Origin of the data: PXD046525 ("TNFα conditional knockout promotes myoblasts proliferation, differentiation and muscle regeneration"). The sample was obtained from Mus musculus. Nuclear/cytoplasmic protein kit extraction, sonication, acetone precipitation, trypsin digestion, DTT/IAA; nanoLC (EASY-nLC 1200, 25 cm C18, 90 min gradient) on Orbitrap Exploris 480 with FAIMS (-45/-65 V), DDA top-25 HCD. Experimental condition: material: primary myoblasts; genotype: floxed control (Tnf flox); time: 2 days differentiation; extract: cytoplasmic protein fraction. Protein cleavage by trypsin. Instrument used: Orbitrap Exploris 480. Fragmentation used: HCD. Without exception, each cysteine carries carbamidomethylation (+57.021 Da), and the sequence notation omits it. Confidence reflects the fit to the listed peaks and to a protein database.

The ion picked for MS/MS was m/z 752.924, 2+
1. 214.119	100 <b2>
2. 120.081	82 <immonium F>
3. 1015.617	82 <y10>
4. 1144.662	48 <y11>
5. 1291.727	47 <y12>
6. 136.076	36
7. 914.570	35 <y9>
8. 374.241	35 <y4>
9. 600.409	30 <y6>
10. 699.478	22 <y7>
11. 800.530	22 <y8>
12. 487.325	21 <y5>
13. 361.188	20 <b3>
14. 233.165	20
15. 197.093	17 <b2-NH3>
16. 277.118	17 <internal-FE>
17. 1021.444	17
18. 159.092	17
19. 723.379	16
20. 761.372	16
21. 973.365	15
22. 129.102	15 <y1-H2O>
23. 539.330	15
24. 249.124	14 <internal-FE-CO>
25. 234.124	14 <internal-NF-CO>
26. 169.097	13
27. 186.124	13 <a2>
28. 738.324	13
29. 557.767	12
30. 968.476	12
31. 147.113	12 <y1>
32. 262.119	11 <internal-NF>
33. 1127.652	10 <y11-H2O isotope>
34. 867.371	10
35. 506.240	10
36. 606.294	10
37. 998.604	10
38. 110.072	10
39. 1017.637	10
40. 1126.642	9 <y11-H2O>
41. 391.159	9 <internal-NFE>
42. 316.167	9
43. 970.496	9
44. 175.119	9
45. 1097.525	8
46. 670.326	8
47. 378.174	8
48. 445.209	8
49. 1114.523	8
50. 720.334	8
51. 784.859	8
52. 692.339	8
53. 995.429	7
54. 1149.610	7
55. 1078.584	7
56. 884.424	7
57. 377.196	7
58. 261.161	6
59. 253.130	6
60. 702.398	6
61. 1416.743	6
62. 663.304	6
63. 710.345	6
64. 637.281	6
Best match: VNFETNTVLLGGLK
Reliability: high
Modifications: none
Chemical formula: C68H113N17O21
Monoisotopic mass: 1503.8297 Da
Intensity explained: 61%
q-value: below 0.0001
Order not fixed by the main ion series: V1-N2, G11-L13